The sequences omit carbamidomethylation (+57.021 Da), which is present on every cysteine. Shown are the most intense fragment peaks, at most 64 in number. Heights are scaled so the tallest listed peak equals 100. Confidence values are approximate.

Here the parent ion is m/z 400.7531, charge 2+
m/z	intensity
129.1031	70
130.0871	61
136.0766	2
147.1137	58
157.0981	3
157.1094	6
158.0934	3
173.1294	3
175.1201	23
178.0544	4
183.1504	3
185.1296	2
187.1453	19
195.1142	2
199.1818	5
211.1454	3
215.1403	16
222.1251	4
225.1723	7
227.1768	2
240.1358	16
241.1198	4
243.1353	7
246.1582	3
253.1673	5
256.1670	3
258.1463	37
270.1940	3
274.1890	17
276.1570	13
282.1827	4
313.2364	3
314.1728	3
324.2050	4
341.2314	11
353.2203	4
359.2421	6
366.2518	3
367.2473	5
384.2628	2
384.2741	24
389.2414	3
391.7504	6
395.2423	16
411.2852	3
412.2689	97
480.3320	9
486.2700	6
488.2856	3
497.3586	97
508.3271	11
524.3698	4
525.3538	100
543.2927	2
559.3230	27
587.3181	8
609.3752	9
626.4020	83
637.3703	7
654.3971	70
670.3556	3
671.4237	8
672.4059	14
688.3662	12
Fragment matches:
- y1, 147.11
- y2, 276.16
- y3, 389.24
- b2, 270.19
- b3, 341.23
- b4, 412.27
- b5, 525.35
- b6, 654.40
- y1-H2O, 129.10
- y1-NH3, 130.09
- y2-H2O, 258.15
- b2-NH3, 253.17
- b3-NH3, 324.21
- b4-NH3, 395.24
- b5-NH3, 508.33
- b6-NH3, 637.37
- a3, 313.24
- a4, 384.27
- a5, 497.36
- a6, 626.40
- p-H2O++, 391.75
- int LA, 185.13
- int LE-CO, 215.14
- int LE, 243.14
- int LAA, 256.17
- int ALE, 314.17
ID: RLAALEK
Estimated confidence: 99%
Runners-up: none found
Precursor error: +0.1 ppm
Matched intensity: 75%
Bond coverage: 5 of 6
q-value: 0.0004
Residues whose order the peaks leave open: R1-L2

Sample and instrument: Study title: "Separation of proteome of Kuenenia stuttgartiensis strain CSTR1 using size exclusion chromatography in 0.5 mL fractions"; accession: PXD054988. The sample originates from Candidatus Kuenenia stuttgartensis. Recorded for this sample: run type: fraction series; strain: CSTR1; material: cell extract; extract: size exclusion fraction F4 (0.5 mL); fraction: F4. The peptides result from digestion with trypsin. Instrument: Orbitrap Fusion; fragmentation: HCD.